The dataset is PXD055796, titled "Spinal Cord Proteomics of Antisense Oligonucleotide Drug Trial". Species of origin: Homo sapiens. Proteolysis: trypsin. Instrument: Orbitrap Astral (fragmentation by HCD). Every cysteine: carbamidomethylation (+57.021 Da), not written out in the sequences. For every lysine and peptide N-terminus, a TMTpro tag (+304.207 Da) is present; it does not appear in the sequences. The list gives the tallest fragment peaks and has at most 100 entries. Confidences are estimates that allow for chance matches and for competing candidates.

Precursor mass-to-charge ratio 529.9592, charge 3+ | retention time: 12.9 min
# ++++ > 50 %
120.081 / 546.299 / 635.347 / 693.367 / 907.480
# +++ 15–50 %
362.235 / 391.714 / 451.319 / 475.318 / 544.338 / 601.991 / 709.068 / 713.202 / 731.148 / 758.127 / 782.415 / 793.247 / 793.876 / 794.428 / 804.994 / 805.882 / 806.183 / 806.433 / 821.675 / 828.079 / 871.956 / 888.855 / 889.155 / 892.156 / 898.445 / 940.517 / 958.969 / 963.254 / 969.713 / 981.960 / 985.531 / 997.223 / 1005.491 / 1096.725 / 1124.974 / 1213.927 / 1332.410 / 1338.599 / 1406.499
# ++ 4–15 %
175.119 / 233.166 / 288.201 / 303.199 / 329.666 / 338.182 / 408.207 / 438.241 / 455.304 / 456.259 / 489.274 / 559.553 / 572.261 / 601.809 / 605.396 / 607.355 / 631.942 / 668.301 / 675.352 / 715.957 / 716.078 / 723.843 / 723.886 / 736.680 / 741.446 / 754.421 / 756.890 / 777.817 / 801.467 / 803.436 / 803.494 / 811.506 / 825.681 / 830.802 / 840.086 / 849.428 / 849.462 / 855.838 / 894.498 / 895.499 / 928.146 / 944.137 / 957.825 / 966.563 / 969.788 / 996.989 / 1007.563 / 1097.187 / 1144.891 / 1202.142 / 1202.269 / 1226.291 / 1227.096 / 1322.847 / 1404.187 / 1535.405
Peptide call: GLCFLFGSNLR [0.99]
Mods: only the fixed ones
Monoisotopic mass: 1586.8564 Da
Precursor error: -0.4 ppm
Matched intensity: 28%
Protein's organism: Homo sapiens
Neutral mass: 1586.856 Da
Order taken from the database: S8-N9
Assignments:
  175.119 y1 +R
  288.201 y2 +L
  489.274 y4 +SN
  546.299 y5 +G
  693.367 y6 +F
  362.235 b1 +G
  475.318 b2 +L
  635.347 b3 +C
  782.415 b4 +F
  895.499 b5 +L
  675.352 y6-H2O
  338.182 y6-H2O++
  607.355 a3
  754.421 a4
  794.428 precursor++
  120.081 imm(F)